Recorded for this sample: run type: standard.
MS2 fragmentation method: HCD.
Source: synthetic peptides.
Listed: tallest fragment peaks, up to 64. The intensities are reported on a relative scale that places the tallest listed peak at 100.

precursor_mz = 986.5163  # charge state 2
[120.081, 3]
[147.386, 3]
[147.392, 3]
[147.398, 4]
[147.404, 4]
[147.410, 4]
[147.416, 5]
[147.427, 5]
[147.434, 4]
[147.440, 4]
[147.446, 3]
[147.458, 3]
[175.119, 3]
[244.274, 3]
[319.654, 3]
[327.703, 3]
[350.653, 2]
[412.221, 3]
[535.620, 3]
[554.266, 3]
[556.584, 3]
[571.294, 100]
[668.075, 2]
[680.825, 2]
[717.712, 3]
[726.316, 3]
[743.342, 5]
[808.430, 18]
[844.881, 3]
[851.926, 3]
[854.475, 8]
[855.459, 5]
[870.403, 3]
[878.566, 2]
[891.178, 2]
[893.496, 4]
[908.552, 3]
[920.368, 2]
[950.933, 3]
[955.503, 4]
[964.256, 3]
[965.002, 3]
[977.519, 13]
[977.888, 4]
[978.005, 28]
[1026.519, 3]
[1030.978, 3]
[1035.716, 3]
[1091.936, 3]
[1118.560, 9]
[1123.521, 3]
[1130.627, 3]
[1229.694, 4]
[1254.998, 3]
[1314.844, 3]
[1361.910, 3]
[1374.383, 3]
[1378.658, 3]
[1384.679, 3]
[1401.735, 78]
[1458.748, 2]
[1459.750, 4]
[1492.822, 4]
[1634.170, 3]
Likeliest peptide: GALDRIVEYLVGDGPQNR 0.99
Modifications: none
Molecular formula: C85H138N26O28
Cleavages seen: 9 of 17
Ion assignments:
y5: 571.29
b13: 1401.74
parent-NH3++: 978.01
y14++: 808.43
parent-H2O++: 977.52
y10: 1118.56
b8: 854.48
y7: 743.34
b11: 1229.69
y13: 1459.75
y9: 955.50
y5-NH3: 554.27
y1: 175.12
b10: 1130.63
y7-NH3: 726.32
b14: 1458.75